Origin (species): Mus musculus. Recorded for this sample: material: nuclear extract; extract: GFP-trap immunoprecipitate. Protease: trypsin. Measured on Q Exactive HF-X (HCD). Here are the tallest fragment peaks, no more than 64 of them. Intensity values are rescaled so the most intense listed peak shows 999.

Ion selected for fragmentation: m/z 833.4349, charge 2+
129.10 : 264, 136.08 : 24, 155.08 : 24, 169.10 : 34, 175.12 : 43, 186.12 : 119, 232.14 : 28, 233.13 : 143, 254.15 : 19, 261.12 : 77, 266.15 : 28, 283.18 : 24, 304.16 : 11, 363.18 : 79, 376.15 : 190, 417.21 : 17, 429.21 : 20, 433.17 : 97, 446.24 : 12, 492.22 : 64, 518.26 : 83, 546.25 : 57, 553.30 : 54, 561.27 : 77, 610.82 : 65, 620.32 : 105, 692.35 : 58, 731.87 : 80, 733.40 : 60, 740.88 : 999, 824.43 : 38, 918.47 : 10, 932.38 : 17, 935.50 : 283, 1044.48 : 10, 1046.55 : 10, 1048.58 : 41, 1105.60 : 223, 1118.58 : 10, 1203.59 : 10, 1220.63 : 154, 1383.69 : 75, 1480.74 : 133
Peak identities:
175.12: y1
232.14: y2
363.18: y3
492.22: y4
620.32: y5
733.40: y6
935.50: y8
1048.58: y9
1105.60: y10
553.30: y10(2+)
1220.63: y11
610.82: y11(2+)
1383.69: y12
692.35: y12(2+)
1480.74: y13
740.88: y13(2+)
186.12: b2
283.18: b3
446.24: b4
561.27: b5
1046.55: b10
918.47: y8-NH3
731.87: y13-H2O(2+)
169.10: b2-NH3
266.15: b3-NH3
429.21: b4-NH3
824.43: precursor-H2O(2+)
233.13: int PY-CO
261.12: int PY
376.15: int PYD
433.17: int PYDG
546.25: int PYDGI
136.08: Imm-Y
Putative IDs:
* GKPYDGITTIKEMGR [0.99]
Modifications: none
Formula: C72H120N20O23S
Monoisotopic mass: 1664.8556 Da
Cleavages seen: 12 of 14
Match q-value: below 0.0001
Protein's organism: Mus musculus
Neutral mass: 1664.855 Da
Residues whose order the peaks leave open: G1-K2